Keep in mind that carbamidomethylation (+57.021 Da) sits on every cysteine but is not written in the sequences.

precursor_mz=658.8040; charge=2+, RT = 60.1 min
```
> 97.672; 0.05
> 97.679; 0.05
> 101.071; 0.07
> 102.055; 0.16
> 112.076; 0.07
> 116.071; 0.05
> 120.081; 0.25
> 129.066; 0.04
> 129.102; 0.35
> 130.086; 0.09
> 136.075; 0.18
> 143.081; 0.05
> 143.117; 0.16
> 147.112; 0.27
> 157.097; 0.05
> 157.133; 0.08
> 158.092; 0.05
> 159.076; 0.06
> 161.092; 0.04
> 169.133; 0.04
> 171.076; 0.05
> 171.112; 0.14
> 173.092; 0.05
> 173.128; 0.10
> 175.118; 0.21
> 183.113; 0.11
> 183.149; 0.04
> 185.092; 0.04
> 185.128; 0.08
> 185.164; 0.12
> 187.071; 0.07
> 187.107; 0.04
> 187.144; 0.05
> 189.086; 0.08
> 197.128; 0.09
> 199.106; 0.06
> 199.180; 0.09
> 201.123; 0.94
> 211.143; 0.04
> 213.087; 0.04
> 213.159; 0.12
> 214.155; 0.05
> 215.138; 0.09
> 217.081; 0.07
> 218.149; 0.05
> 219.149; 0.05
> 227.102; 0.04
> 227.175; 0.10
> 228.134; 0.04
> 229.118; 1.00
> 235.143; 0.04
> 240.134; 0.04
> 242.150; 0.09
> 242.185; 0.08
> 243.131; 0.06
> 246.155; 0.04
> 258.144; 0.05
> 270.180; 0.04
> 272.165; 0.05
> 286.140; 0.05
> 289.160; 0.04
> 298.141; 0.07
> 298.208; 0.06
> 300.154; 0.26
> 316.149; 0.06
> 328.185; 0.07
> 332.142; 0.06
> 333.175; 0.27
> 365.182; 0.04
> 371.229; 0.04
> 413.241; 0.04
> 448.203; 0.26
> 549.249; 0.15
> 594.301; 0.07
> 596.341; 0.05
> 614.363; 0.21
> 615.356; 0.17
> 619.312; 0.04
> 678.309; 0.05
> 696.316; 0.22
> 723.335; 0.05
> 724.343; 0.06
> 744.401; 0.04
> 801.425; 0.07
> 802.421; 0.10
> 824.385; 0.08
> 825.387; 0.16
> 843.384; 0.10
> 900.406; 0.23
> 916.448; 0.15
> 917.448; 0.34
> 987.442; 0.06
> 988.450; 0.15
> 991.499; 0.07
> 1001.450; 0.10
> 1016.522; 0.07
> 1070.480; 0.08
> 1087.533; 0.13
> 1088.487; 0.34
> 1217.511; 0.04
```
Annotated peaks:
ion	m/z
y1 +K	147.112
y3 +GE	333.175
y4 +D	448.203
y5 +T	549.249
y6 +F	696.316
y7 +F	843.384
y8 +G	900.406
y9 +T	1001.450
y10 +S	1088.487
b2 +VE	229.118
b3 +S	316.149
y1-18	129.102
y1-17	130.086
y2-18	258.144
y6-18	678.309
y10-18	1070.480
b3-18	298.141
a2	201.123
TG internal	159.076
ST-28 internal	161.092
ST-18 internal	171.076
GE internal	187.071
ST internal	189.086
ES internal	217.081
Imm-E	102.055
Imm-F	120.081
Candidate peptides:
  VESTGFFTDGEK (very high, 99%)
Modified residues: none
Chemical formula: C58H85N13O22
Monoisotopic mass: 1315.5932 Da
Error: +0.2 ppm
Matched intensity: 47%
Bonds covered: 9 of 11
Measured neutral mass: 1315.593 Da
Peptide ends: one end was not made by the enzyme
Stretches of unproven order: V1-E2, G10-E11

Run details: Protease used: trypsin. The spectra come from Q Exactive Plus, and fragmentation was by HCD.